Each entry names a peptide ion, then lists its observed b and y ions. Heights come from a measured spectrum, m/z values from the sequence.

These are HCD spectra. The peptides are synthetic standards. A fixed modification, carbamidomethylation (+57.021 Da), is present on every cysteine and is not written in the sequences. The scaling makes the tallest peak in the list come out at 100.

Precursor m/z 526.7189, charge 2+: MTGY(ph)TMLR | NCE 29
m/z=175.119; int=8; assignment=y1
m/z=233.095; int=18; assignment=b2
m/z=288.203; int=4; assignment=y2
m/z=410.675; int=7; assignment=y6^2+
m/z=419.243; int=5; assignment=y3
m/z=461.199; int=28; assignment=y7^2+
m/z=520.291; int=11; assignment=y4
m/z=533.147; int=2; assignment=b4
m/z=763.321; int=11; assignment=y5
m/z=820.342; int=100; assignment=y6
m/z=921.390; int=55; assignment=y7

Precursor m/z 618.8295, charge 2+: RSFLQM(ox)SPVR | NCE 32
m/z=175.119; int=100; assignment=y1
m/z=244.140; int=27; assignment=b2
m/z=371.240; int=18; assignment=y3
m/z=458.272; int=9; assignment=y4
m/z=632.352; int=18; assignment=b5
m/z=866.419; int=18; assignment=b7
m/z=1062.540; int=18; assignment=b9
m/z=1080.551; int=18; assignment=y9

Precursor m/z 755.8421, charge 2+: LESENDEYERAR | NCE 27
m/z=175.119; int=9; assignment=y1
m/z=243.134; int=8; assignment=b2
m/z=246.156; int=6; assignment=y2
m/z=330.166; int=1; assignment=b3
m/z=402.257; int=13; assignment=y3
m/z=412.206; int=24; assignment=y6^2+
m/z=469.720; int=2; assignment=y7^2+
m/z=526.741; int=26; assignment=y8^2+
m/z=634.779; int=100; assignment=y10^2+
m/z=688.278; int=21; assignment=b6
m/z=694.363; int=7; assignment=y5
m/z=699.300; int=3; assignment=y11^2+
m/z=817.321; int=1; assignment=b7
m/z=823.406; int=28; assignment=y6
m/z=1109.427; int=2; assignment=b9
m/z=1265.528; int=2; assignment=b10
m/z=1336.565; int=5; assignment=b11

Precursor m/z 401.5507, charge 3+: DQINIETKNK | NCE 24
m/z=147.113; int=4; assignment=y1
m/z=244.093; int=44; assignment=b2
m/z=245.653; int=13; assignment=y4^2+
m/z=261.156; int=8; assignment=y2
m/z=310.174; int=6; assignment=y5^2+
m/z=366.716; int=13; assignment=y6^2+
m/z=389.251; int=3; assignment=y3
m/z=423.738; int=68; assignment=y7^2+
m/z=480.280; int=100; assignment=y8^2+
m/z=490.298; int=23; assignment=y4
m/z=544.309; int=2; assignment=y9^2+
m/z=584.304; int=4; assignment=b5
m/z=619.341; int=31; assignment=y5
m/z=732.425; int=20; assignment=y6
m/z=846.468; int=11; assignment=y7

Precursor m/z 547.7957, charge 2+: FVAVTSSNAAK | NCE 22
m/z=147.113; int=2; assignment=y1
m/z=218.150; int=2; assignment=y2
m/z=247.144; int=100; assignment=b2
m/z=318.181; int=53; assignment=b3
m/z=339.674; int=1; assignment=y7^2+
m/z=403.230; int=2; assignment=y4
m/z=417.250; int=18; assignment=b4
m/z=424.727; int=5; assignment=y9^2+
m/z=474.261; int=3; assignment=y10^2+
m/z=490.262; int=4; assignment=y5
m/z=518.297; int=4; assignment=b5
m/z=577.294; int=15; assignment=y6
m/z=678.342; int=53; assignment=y7
m/z=777.410; int=23; assignment=y8
m/z=848.447; int=97; assignment=y9
m/z=947.516; int=2; assignment=y10

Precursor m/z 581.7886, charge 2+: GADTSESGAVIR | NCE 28
m/z=129.066; int=18; assignment=b2
m/z=175.119; int=12; assignment=y1
m/z=244.093; int=28; assignment=b3
m/z=288.203; int=14; assignment=y2
m/z=345.140; int=31; assignment=b4
m/z=387.271; int=11; assignment=y3
m/z=409.722; int=2; assignment=y8^2+
m/z=432.173; int=9; assignment=b5
m/z=458.309; int=7; assignment=y4
m/z=460.246; int=5; assignment=y9^2+
m/z=515.330; int=44; assignment=y5
m/z=517.759; int=2; assignment=y10^2+
m/z=561.215; int=5; assignment=b6
m/z=602.362; int=90; assignment=y6
m/z=648.247; int=3; assignment=b7
m/z=731.405; int=74; assignment=y7
m/z=776.306; int=2; assignment=b9
m/z=818.437; int=100; assignment=y8
m/z=875.374; int=1; assignment=b10
m/z=919.484; int=33; assignment=y9
m/z=1034.511; int=16; assignment=y10

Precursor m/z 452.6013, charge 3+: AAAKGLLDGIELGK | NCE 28
m/z=143.081; int=38; assignment=b2
m/z=147.113; int=9; assignment=y1
m/z=204.134; int=49; assignment=y2
m/z=214.119; int=2; assignment=b3
m/z=280.176; int=6; assignment=y5^2+
m/z=308.687; int=2; assignment=y6^2+
m/z=317.218; int=46; assignment=y3
m/z=342.214; int=2; assignment=b4
m/z=366.200; int=1; assignment=y7^2+
m/z=370.719; int=6; assignment=b8^2+
m/z=399.235; int=10; assignment=b5
m/z=422.742; int=2; assignment=y8^2+
m/z=446.261; int=100; assignment=y4
m/z=512.319; int=89; assignment=b6
m/z=559.345; int=16; assignment=y5
m/z=571.843; int=16; assignment=y11^2+
m/z=607.361; int=57; assignment=y12^2+
m/z=616.366; int=79; assignment=y6
m/z=625.403; int=22; assignment=b7
m/z=642.880; int=34; assignment=y13^2+
m/z=731.393; int=95; assignment=y7
m/z=740.430; int=9; assignment=b8
m/z=797.452; int=37; assignment=b9
m/z=844.477; int=16; assignment=y8
m/z=910.536; int=2; assignment=b10
m/z=957.562; int=4; assignment=y9
m/z=1014.583; int=25; assignment=y10
m/z=1039.578; int=4; assignment=b11

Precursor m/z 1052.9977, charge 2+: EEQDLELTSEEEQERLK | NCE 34
m/z=147.113; int=5; assignment=y1
m/z=259.092; int=9; assignment=b2
m/z=387.151; int=6; assignment=b3
m/z=416.298; int=12; assignment=y3
m/z=502.178; int=22; assignment=b4
m/z=615.262; int=11; assignment=b5
m/z=673.399; int=17; assignment=y5
m/z=744.305; int=10; assignment=b6
m/z=745.870; int=5; assignment=y12^2+
m/z=802.442; int=23; assignment=y6
m/z=931.484; int=22; assignment=y7
m/z=1060.527; int=18; assignment=y8
m/z=1147.559; int=68; assignment=y9
m/z=1248.607; int=100; assignment=y10
m/z=1361.691; int=82; assignment=y11
m/z=1490.733; int=59; assignment=y12
m/z=1603.817; int=18; assignment=y13
m/z=1718.844; int=10; assignment=y14

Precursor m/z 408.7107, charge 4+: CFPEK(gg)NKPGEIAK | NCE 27
m/z=147.113; int=33; assignment=y1
m/z=166.121; int=2; assignment=y3^2+
m/z=218.150; int=22; assignment=y2
m/z=307.679; int=31; assignment=y6^2+
m/z=308.106; int=36; assignment=b2
m/z=331.234; int=16; assignment=y3
m/z=340.164; int=3; assignment=b7^3+
m/z=366.880; int=3; assignment=y9^3+
m/z=371.727; int=6; assignment=y7^2+
m/z=405.159; int=12; assignment=b3
m/z=428.748; int=28; assignment=y8^2+
m/z=442.245; int=100; assignment=y11^3+
m/z=460.277; int=4; assignment=y4
m/z=491.268; int=3; assignment=y12^3+
m/z=517.298; int=14; assignment=y5
m/z=534.202; int=4; assignment=b4
m/z=549.817; int=8; assignment=y9^2+
m/z=614.351; int=80; assignment=y6
m/z=662.865; int=5; assignment=y11^2+
m/z=856.489; int=4; assignment=y8